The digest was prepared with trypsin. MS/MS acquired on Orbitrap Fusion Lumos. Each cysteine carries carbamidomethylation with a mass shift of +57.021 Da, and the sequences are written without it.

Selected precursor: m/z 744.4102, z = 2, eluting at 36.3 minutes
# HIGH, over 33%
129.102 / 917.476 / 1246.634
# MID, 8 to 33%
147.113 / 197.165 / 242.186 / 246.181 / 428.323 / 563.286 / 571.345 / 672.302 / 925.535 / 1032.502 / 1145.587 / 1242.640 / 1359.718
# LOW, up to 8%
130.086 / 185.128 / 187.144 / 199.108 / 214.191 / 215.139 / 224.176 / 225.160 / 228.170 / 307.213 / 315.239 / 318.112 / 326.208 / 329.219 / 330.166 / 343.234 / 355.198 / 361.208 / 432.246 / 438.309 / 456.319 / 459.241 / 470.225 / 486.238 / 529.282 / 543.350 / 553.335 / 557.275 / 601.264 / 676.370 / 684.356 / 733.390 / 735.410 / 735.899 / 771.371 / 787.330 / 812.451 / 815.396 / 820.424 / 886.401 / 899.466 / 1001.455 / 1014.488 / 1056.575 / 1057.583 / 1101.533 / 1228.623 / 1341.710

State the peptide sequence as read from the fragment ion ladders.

The precursor has m/z 744.4102 and charge 2+, which gives a neutral mass of 1486.806 Da.

The y-ion series, read from the C-terminus, with a start of 19.018 (water plus a proton):
y1 147.113: +128.095 = K
y2 246.181: +99.068 = V
y3 361.208: +115.027 = D
y4 432.246: +71.038 = A
y5 563.286: +131.040 = M
y6 676.370: +113.084 = L/I
y7 733.390: +57.020 = G
y8 820.424: +87.034 = S
y9 917.476: +97.052 = P
y10 1032.502: +115.026 = D
y11 1145.587: +113.085 = L/I
y12 1246.634: +101.047 = T
y13 1359.718: +113.084 = L/I
Delta mass, final y ion to intact peptide (MH+): 128.10 = K

Reading the b ions from the N-terminus, with a proton (1.007) as the start:
b2 242.186: +241.179 = possibly K + L/I
b3 343.234: +101.048 = T
b4 456.319: +113.085 = L/I
b5 571.345: +115.026 = D
b ion 812.451: +241.106 = residues not identified by this step
b ion 925.535: +113.084 = L/I
b ion 1056.575: +131.040 = M
b ion 1242.640: +186.065 = possibly W, or A + D, or E + G
b ion 1341.710: +99.070 = V
Step from the last b ion to MH+ less water: 128.09 = K

Answer: the peptide is KITIDPSGLMADVK, with calculated mass 1486.807 Da. Telling L from I takes more than these masses.

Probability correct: 0.99
Annotated peaks: 129.102 y1-H2O; 130.086 y1-NH3; 147.113 y1; 187.144 internal-IT-CO; 214.191 a2; 215.139 internal-IT; 224.176 b2-H2O; 225.160 b2-NH3; 228.170 y2-H2O; 242.186 b2; 246.181 y2; 315.239 a3; 318.112 internal-MAD; 326.208 b3-NH3; 330.166 internal-TID; 343.234 b3; 355.198 internal-PSGL; 361.208 y3; 428.323 a4; 432.246 y4; 438.309 b4-H2O; 456.319 b4; 459.241 y9++; 486.238 internal-PSGLM; 543.350 a5; 553.335 b5-H2O; 557.275 internal-PSGLMA; 563.286 y5; 571.345 b5; 676.370 y6; 733.390 y7; 735.410 p-H2O++; 735.899 p-NH3++; 812.451 b8; 820.424 y8; 899.466 y9-H2O; 917.476 y9; 925.535 b9; 1014.488 y10-H2O; 1032.502 y10; 1056.575 b10; 1057.583 b10 iso1; 1145.587 y11; 1228.623 y12-H2O; 1242.640 b12; 1246.634 y12; 1341.710 b13; 1359.718 y13